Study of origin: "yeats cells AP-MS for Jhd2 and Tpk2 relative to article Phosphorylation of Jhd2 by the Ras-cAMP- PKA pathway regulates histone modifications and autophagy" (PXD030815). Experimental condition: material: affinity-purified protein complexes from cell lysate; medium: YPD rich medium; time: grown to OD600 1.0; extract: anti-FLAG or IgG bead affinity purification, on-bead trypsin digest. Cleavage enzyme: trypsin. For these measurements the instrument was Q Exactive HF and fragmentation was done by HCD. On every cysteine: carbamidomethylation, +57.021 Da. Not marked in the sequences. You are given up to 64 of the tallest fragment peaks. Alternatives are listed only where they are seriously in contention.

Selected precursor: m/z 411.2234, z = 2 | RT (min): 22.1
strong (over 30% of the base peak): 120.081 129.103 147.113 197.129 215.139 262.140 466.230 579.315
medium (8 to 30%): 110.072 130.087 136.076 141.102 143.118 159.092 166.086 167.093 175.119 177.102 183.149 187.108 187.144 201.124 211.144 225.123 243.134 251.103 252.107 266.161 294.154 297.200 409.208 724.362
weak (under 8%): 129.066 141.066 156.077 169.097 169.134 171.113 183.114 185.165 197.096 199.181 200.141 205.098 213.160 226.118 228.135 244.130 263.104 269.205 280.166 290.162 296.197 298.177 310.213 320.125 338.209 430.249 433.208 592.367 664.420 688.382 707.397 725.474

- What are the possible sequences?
  ELLGFDK [confident, 99%]

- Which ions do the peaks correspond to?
  * 147.113 = y1 +K
* 262.140 = y2 +D
* 409.208 = y3 +F
* 466.230 = y4 +G
* 579.315 = y5 +L
* 290.162 = y5²⁺
* 243.134 = b2 +EL
* 129.103 = y1-H2O
* 130.087 = y1-NH3
* 244.130 = y2-H2O
* 225.123 = b2-H2O
* 338.209 = b3-H2O
* 215.139 = a2
* 143.118 = int(LG-CO)
* 171.113 = int(LG)
* 177.102 = int(GF-CO)
* 205.098 = int(GF)
* 263.104 = int(FD)
* 320.125 = int(GFD)
* 433.208 = int(LGFD)
* 120.081 = F immonium

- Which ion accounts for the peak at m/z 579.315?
  The signal at m/z 579.315 is annotated y5: the last 5 residues (LGFDK), charge 1+.

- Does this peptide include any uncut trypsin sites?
  None present.